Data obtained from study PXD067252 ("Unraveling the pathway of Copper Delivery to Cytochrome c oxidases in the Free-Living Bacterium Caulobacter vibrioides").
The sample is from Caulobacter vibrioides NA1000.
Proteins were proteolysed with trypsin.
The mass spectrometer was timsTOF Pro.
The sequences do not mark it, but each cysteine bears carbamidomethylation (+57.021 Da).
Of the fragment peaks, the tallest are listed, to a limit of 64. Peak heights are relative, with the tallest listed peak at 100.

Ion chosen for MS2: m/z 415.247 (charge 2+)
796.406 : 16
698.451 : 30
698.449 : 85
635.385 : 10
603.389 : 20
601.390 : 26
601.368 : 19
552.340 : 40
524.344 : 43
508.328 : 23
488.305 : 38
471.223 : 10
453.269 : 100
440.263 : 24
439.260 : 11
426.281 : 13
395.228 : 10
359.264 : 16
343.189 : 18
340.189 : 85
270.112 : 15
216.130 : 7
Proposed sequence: MPIEIVK 99%
Modifications: none
Explained intensity: 61%
Backbone bonds with an ion: 4 of 6
Neutral mass: 828.479 Da
Identified fragments:
453.269 → PIEI internal
340.189 → PIE internal
698.449 → y6
552.340 → PIEIV internal
488.305 → y4
601.390 → y5
359.264 → y3
471.223 → b4